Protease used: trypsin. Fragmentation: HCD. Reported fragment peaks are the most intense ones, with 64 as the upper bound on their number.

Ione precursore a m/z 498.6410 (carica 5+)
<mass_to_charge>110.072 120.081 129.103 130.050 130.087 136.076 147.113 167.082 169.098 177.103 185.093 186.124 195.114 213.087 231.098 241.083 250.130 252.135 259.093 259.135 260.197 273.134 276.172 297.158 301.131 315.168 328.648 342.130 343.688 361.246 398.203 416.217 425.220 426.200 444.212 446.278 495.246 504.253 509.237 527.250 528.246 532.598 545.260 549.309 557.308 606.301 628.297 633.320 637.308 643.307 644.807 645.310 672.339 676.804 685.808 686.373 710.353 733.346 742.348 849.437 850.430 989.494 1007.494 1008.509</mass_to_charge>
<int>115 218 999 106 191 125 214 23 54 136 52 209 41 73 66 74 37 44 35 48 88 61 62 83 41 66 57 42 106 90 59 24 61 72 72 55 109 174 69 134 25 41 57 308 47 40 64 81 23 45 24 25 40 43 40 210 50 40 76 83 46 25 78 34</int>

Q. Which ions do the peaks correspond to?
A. 147.113 (y1 +K) | 260.197 (y2 +L) | 361.246 (y3 +T) | 549.309 (y5 +GM) | 686.373 (y6 +H) | 343.688 (y6^2) | 849.437 (y7 +Y) | 425.220 (y7^2) | 1007.494 (y9 +GT) | 504.253 (y9^2) | 628.297 (y11^2 +TM[Oxidation]) | 685.808 (y12^2 +D) | 742.348 (y13^2 +I) | 186.124 (b2 +GK) | 315.168 (b3 +E) | 444.212 (b4 +E) | 545.260 (b5 +T) | 273.134 (b5^2) | 129.103 (y1-18) | 130.087 (y1-17) | 416.217 (y7-18^2) | 989.494 (y9-18) | 495.246 (y9-18^2) | 676.804 (y12-18^2) | 710.353 (y13-64^2) | 733.346 (y13-18^2) | 169.098 (b2-17) | 297.158 (b3-18) | 426.200 (b4-18) | 527.250 (b5-18) | 328.648 (b6-18^2) | 213.087 (internal ET-18) | 231.098 (internal ET) | 241.083 (internal EE-18) | 259.093 (internal EE) | 276.172 (internal FK) | 301.131 (internal YH) | 446.278 (internal GFKI) | 110.072 (immonium H) | 120.081 (immonium F) | 136.076 (immonium Y)

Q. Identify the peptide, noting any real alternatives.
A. GKEETEGFKIDTM[Oxidation]GTYHGMTLK
Confidence: very high
Other contenders: none

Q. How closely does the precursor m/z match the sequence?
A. Calculated m/z: 498.6396; error: +2.9 ppm.